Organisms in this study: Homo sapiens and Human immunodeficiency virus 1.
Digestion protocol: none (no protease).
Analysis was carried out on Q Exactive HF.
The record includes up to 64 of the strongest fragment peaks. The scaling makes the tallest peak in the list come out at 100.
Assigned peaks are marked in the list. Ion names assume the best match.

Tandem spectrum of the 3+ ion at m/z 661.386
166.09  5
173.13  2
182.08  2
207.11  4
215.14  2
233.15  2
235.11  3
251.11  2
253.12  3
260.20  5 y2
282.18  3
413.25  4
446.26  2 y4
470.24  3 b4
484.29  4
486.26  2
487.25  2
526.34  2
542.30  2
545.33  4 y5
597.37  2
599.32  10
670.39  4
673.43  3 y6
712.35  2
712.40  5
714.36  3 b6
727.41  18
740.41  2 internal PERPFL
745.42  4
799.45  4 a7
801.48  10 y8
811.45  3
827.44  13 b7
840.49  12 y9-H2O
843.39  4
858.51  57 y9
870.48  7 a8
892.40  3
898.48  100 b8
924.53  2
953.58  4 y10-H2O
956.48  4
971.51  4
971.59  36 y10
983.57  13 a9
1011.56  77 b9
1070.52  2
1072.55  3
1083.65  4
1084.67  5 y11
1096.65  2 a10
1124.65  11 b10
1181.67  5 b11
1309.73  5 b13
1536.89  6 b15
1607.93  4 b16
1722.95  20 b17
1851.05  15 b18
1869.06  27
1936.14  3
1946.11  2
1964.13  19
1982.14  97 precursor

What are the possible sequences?
SPERPFLAILGGAKVADKI (prob. 99%)

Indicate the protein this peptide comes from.
Phosphoglycerate kinase 1 (PGK1, P00558, Homo sapiens), residues 203 to 221.

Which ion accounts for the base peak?
The peak at m/z 898.48 is assigned to b8, which represents the first 8 residues (SPERPFLA), charge 1+.

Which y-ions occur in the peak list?
y2, y4, y5, y6, y8, y9, y10 and y11.

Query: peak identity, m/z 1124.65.
The peak at m/z 1124.65 is assigned to b10, which represents the first 10 residues (SPERPFLAIL), charge 1+.